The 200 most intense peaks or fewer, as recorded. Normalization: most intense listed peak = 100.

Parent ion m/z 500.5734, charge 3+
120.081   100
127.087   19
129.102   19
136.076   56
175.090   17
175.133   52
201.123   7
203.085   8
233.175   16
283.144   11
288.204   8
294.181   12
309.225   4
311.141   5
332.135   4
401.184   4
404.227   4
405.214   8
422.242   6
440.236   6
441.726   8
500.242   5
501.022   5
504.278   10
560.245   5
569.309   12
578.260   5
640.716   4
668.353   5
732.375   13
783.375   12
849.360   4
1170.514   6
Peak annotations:
294.181,y2 +FK
422.242,y3 +Q
569.309,y4 +F
732.375,y5 +Y
203.085,b2 +AM
129.102,y1-H2O
404.227,y3-H2O
405.214,y3-NH3
175.090,a2
283.144,FY-CO internal
311.141,FY internal
120.081,immonium F
136.076,immonium Y
Top hit: AMYPGTFYFQFK
Confidence in the match: 90%
Formula: C75H98N14O17S; Monoisotopic mass: 1498.6955 Da; Error: +1.9 ppm; Bonds covered: 5 of 11; Protein match: DNA dC->dU-editing enzyme APOBEC-3C (APOBEC3C, Q9NRW3); Position in protein: 11-22; Taxon: Homo sapiens; Precursor neutral mass: 1498.698 Da; Stretches of unproven order: A1-M2, Y3-F7, F11-K12

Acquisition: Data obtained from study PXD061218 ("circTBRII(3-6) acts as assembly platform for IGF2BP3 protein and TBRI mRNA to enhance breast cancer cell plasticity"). Material from Homo sapiens was analysed. Proteins were cut into peptides with trypsin. Spectra were recorded on Orbitrap Exploris 480 using HCD fragmentation.